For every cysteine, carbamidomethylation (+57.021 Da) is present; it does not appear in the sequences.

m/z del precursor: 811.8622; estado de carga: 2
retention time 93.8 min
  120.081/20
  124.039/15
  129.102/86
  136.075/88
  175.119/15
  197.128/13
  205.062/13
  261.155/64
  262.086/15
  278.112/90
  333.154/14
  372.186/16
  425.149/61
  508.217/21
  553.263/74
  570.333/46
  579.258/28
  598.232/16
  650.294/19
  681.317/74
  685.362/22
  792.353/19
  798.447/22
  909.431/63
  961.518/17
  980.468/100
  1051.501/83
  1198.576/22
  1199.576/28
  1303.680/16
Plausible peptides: {"YGGM(ox)FAAVEGAYENK": "firm, 99%"}
PTMs: oxidation on M4
Precursor error: +1.0 ppm
Backbone bonds with an ion: 8 of 14
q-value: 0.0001
Measured neutral mass: 1621.710 Da
Residues whose order the peaks leave open: Y1-G3, V8-E9, G10-A11, Y12-E13, N14-K15
Peak assignments: 980.468 = y9+; 278.112 = b3+; 136.075 = imm. Y; 129.102 = y1-H2O+; 1051.501 = y10+; 553.263 = y4+; 681.317 = y6+; 261.155 = y2+; 909.431 = y8+; 425.149 = b4+; 1199.576 = y11+ isotope; 579.258 = b6-CH4SO+; 1198.576 = y11+; 508.217 = b5-CH4SO+; 120.081 = imm. F; 650.294 = b7-CH4SO+; 792.353 = y7-H2O+; 372.186 = y3-H2O+; 262.086 = int(GGM(ox)); 205.062 = int(GM(ox))

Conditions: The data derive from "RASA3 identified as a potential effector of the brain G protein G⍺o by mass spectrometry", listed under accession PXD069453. Sample species: Mus musculus. Sample details: material: whole brain lysate immunoprecipitate; treatment: control IgG IP; extract: gel plug in-gel tryptic digest. Proteolysis: trypsin. Acquired on Q Exactive Plus.